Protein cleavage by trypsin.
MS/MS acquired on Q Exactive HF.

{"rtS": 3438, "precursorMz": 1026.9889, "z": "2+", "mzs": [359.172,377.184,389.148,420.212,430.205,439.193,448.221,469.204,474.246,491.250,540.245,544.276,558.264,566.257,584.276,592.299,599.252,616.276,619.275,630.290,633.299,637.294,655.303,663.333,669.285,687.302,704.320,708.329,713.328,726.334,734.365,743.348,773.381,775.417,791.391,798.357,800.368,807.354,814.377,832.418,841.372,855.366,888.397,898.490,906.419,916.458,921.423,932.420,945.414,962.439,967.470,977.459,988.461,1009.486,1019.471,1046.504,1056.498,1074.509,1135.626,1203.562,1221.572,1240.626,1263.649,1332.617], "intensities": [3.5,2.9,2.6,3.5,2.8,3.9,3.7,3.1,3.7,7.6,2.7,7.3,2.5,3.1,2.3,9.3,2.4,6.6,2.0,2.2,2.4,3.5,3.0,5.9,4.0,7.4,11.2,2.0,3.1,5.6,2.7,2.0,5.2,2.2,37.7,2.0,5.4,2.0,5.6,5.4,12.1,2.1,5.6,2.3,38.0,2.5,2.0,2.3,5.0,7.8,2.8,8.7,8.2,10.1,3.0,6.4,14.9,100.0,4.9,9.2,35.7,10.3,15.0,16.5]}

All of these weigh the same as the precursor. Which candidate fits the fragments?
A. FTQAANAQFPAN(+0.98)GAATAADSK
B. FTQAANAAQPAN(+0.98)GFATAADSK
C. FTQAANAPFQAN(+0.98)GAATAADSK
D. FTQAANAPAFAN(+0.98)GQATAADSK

A, sequence FTQAANAQFPAN(+0.98)GAATAADSK. b and y ions matched to peaks: 13 for A, 7 for B, 11 for C and 8 for D.

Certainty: 99%
Peak identities: y4 at 420.212, y5 at 491.250, y6 at 592.299, y7 at 663.333, y8 at 734.365, y9 at 791.391, y10 at 906.419, y11 at 977.459, y12 at 1074.509, y13 at 1221.572, b3 at 377.184, b4 at 448.221, b6 at 633.299, y9-H2O at 773.381, y10-H2O at 888.397, y12-H2O at 1056.498, y13-H2O at 1203.562, y14-NH3 at 1332.617, b3-H2O at 359.172, b4-H2O at 430.205, b6-NH3 at 616.276, b7-NH3 at 687.302, b8-H2O at 814.377, b9-NH3 at 962.439